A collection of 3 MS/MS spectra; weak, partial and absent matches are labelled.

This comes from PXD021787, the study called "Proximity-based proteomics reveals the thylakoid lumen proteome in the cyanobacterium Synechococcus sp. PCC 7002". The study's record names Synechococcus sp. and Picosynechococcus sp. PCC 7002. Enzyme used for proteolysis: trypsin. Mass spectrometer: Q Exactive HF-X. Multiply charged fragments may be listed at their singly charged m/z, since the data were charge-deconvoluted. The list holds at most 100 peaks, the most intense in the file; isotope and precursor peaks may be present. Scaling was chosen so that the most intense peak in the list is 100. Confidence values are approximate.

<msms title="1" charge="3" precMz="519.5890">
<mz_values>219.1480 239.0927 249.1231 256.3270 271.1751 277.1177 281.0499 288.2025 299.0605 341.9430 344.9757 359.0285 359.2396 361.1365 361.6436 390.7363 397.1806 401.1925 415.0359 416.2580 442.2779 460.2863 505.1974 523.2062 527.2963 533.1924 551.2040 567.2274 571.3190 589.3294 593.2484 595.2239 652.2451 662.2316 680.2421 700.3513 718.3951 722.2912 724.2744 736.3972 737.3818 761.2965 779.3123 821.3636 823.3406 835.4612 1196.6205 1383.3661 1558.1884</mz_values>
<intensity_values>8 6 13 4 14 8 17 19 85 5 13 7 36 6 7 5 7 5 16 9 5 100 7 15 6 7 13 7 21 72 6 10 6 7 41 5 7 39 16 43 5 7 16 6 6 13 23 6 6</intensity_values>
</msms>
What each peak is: 288.2025 is y2 +IR | 359.2396 is y3 +A | 460.2863 is y4 +T | 589.3294 is y5 +E | 736.3972 is y6 +F | 835.4612 is y7 +V | 1196.6205 is y10 +PIE(+21.98) | 361.1365 is b4 | 722.2912 is b7 +PIE(+21.98) | 821.3636 is b8 +V | 271.1751 is y2-NH3 | 442.2779 is y4-H2O | 571.3190 is y5-H2O | 249.1231 is int(FE-CO) | 277.1177 is int(FE)
Peptide candidates:
- TGSDPIEVFETAIR with a sodium ion in place of a proton (+21.982 Da) (unlocalised) | 90%

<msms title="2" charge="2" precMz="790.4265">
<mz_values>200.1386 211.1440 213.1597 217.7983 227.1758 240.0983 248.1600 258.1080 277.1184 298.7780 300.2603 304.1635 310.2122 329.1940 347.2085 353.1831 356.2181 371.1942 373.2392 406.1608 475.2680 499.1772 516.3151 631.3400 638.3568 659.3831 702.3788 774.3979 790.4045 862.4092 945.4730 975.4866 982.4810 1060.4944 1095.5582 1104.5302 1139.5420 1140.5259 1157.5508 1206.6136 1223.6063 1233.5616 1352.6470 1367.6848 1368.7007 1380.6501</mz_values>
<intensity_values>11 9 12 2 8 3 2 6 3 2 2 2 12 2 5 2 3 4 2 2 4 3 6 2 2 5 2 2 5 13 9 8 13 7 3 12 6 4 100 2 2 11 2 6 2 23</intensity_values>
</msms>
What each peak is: 475.2680 is y4 | 659.3831 is y6 +AI | 945.4730 is y9 +GND | 1060.4944 is y10 +N(+0.98) | 1157.5508 is y11 +P | 1367.6848 is y13 +PI | 213.1597 is b2 +VL | 310.2122 is b3 +P | 1139.5420 is y11-H2O | 1140.5259 is y11-NH3 | 975.4866 is b10-NH3 | 211.1440 is int(LP) | 499.1772 is int(PN(+0.98)GND)
Peptide candidates:
- VLPIPN(+0.98)GNDAISNVR | 99%

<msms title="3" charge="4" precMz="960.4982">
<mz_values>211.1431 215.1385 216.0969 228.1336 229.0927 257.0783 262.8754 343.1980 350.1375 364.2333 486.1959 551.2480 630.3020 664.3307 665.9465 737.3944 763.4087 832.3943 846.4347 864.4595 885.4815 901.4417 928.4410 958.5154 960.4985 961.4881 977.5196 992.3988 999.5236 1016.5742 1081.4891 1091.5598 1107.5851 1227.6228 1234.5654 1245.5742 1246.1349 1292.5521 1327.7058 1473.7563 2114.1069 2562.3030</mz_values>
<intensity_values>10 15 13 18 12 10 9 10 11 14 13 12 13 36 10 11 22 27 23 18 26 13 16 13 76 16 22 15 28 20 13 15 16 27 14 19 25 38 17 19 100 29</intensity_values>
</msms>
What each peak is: 885.4815 is y7 | 999.5236 is y8 +N | 1227.6228 is y10 +EV | 1473.7563 is y12 +FV | 737.3944 is y12++ | 2114.1069 is y18 | 1246.1349 is y21++ +DYV | 2562.3030 is y22 +A | 364.2333 is b3 +ILH | 664.3307 is b6 +QGD | 763.4087 is b7 +V | 864.4595 is b8 +T | 977.5196 is b9 +L | 1091.5598 is b10 +N | 846.4347 is b8-H2O | 215.1385 is int(TL) | 228.1336 is int(LN) | 229.0927 is int(NN) | 343.1980 is int(TLQ)
Peptide candidates:
- ILHQGDVTLNNAADYVVTLQQAFVEVNPQVREEK isolated at M+1 | 70%
- ILHQGDVTLNN(+0.98)AADYVVTLQQAFVEVNPQVREEK | 5%
- ILHQGDVTLN(+0.98)NAADYVVTLQQAFVEVNPQVREEK | 5%